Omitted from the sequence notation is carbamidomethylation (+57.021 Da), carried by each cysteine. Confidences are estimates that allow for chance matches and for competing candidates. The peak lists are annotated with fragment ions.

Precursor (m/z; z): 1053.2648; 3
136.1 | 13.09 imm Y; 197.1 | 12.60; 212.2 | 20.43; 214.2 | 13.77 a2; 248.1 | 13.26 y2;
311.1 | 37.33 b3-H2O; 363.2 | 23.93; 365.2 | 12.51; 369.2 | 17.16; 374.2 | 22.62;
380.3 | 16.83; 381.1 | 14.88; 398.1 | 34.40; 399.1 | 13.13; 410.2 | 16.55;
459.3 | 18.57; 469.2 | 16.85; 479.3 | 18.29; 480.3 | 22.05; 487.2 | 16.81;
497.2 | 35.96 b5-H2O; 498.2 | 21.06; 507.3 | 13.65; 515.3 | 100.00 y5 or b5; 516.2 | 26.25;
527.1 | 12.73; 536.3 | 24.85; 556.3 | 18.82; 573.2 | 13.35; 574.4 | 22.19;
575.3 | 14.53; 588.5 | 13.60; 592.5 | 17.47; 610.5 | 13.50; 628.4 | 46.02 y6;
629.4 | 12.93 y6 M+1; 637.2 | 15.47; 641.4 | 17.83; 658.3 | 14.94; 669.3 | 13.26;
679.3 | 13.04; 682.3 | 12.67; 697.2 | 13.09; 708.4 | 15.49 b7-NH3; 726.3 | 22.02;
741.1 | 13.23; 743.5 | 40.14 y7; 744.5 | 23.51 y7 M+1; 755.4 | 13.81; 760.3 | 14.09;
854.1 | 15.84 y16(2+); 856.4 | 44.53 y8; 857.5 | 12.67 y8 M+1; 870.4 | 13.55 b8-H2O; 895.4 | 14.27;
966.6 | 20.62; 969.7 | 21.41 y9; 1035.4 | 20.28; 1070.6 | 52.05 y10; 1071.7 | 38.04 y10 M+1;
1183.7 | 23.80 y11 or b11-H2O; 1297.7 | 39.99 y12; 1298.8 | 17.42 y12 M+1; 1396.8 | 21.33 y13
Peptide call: QISSVPIYLSIYSPNVVNLTLIDLPGLTK
Estimated confidence: good
Other contenders: n/a
Modified residues: none | Formula: C147H241N33O43 | Error: +1.3 ppm | Backbone bonds with an ion: 9 of 28 | Measured neutral mass: 3156.773 Da | Order not shown by the fragments: Q1-S13, P14-V16, N18-L19, L24-L27, T28-K29

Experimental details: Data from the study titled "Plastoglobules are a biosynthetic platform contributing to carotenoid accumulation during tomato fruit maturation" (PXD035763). Biological source: Solanum lycopersicum. Enzyme: trypsin. The experiment used Orbitrap Exploris 480 as its mass spectrometer. Fragment m/z values are accurate only to about 0.5.